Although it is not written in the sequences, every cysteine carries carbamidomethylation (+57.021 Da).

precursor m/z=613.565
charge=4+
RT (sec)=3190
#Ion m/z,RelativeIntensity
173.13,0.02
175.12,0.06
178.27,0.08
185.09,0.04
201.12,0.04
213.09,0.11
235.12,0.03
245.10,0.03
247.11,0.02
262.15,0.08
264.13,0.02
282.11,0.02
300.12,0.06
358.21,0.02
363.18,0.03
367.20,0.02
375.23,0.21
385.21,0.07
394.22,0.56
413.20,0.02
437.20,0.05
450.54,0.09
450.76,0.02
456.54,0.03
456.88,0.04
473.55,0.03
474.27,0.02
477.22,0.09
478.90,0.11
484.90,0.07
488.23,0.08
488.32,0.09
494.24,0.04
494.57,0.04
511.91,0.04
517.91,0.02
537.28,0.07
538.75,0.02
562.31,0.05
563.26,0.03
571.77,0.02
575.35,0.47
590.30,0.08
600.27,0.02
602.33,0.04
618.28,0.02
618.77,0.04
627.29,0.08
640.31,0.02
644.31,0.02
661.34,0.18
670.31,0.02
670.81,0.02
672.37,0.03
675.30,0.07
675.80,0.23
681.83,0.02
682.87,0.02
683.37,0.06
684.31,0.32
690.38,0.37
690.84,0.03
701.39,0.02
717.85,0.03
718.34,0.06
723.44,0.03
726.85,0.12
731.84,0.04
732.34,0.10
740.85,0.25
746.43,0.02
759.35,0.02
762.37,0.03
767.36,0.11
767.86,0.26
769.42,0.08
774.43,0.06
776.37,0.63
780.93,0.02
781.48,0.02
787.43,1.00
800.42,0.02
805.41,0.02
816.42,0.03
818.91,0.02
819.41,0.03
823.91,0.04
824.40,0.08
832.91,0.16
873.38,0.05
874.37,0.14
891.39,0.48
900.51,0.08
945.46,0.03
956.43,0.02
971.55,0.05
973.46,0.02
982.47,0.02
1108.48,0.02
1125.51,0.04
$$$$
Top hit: QYDVNRDPHQNIALPDSLLSR
ID confidence: firm
Other candidates: -
PTMs: none
Chemical formula: C105H167N33O35
Cleavages seen: 14 of 20
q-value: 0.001
Peptide ends: one end was not made by the enzyme
Stretches of unproven order: Q1-R6, P8-H9
Identified fragments:
175.12	y1
262.15	y2
375.23	y3
488.32	y4
575.35	y5
690.38	y6
787.43	y7
394.22	y7++
900.51	y8
450.76	y8++
971.55	y9
780.93	y14++
776.37	b6
891.39	b7
1125.51	b9
563.26	b9++
627.29	b10++
684.31	b11++
456.54	b11+++
740.85	b12++
494.24	b12+++
517.91	b13+++
832.91	b14++
982.47	b17++
358.21	y3-NH3
672.37	y6-H2O
769.42	y7-H2O
385.21	y7-H2O++
759.35	b6-NH3
873.38	b7-H2O
874.37	b7-NH3
437.20	b7-H2O++
1108.48	b9-NH3
618.28	b10-H2O++
618.77	b10-NH3++
675.30	b11-H2O++
675.80	b11-NH3++
731.84	b12-H2O++
732.34	b12-NH3++
767.36	b13-H2O++
767.86	b13-NH3++
823.91	b14-H2O++
824.40	b14-NH3++
973.46	b17-H2O++
264.13	a2
173.13	int. SL-CO
185.09	int. DP-CO
201.12	int. SL
213.09	int. DP
235.12	int. PH
282.11	int. PDS-H2O
300.12	int. PDS
363.18	int. PHQ
413.20	int. LPDS
477.22	int. PHQN
590.30	int. PHQNI
661.34	int. PHQNIA
456.88	b11+++ iso1
494.57	b12+++ iso1

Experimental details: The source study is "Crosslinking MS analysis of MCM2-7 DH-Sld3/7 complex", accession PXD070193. Sample source (organism): Saccharomyces cerevisiae. Crosslinking mass spectrometry was used to check the 3D organisation of the phosphorylated MCM2-7 double hexamer bound to Sld3-Sld7, especially the flexible Sld3/7 regions, in support of cryo-EM models. A single BS3-crosslinked preparation was digested and fractionated by size exclusion chromatography, and each fraction was analysed by LC-MS/MS, with some fractions injected twice. Sample conditions: run type: fraction series; material: purified MCM2-7 double hexamer-Sld3/Sld7 protein complex; treatment: BS3 crosslinking; dose: 5 mM BS3; extract: tryptic peptides, size exclusion enriched crosslinked peptides; fraction: SEC fraction 9. The sample was digested using trypsin. MS instrument: Orbitrap Fusion Lumos.